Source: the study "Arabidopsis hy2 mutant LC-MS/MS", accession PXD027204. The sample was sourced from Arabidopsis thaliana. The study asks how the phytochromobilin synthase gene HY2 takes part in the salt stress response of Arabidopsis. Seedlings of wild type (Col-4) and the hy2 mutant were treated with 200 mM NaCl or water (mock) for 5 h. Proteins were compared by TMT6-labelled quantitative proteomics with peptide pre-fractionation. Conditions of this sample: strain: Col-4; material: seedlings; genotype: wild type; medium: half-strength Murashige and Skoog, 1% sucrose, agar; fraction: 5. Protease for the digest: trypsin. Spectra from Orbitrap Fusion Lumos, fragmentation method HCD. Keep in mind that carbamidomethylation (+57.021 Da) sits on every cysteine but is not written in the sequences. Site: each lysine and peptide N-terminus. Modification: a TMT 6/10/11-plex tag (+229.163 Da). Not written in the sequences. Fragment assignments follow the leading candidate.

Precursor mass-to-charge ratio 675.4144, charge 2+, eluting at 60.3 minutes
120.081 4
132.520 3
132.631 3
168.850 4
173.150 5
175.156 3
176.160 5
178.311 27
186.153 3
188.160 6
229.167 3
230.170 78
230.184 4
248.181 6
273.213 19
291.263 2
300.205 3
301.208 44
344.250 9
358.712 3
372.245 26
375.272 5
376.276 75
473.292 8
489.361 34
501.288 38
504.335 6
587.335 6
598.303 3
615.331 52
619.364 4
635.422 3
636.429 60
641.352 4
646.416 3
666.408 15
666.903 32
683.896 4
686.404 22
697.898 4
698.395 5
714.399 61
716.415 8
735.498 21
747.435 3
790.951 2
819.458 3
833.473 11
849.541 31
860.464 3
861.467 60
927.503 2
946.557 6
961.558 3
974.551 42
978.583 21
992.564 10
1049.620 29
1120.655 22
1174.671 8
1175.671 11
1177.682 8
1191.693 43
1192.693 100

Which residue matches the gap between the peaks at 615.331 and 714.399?
Peak-to-peak difference 99.068; matches valine (V), residue mass 99.068.

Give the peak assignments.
[(376.28, "y1"), (489.36, "y2"), (636.43, "y3"), (735.50, "y4"), (849.54, "y5"), (978.58, "y6"), (1049.62, "y7"), (301.21, "b1"), (372.25, "b2"), (501.29, "b3"), (615.33, "b4"), (714.40, "b5"), (861.47, "b6"), (974.55, "b7"), (961.56, "y6-NH3"), (598.30, "b4-NH3"), (273.21, "a1"), (344.25, "a2"), (473.29, "a3"), (587.34, "a4"), (686.40, "a5"), (833.47, "a6"), (946.56, "a7"), (666.41, "precursor-H2O++"), (666.90, "precursor-NH3++"), (120.08, "immonium F"), (230.17, "tag ion")]

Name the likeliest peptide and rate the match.
AAENVFIK
Reliability: 99%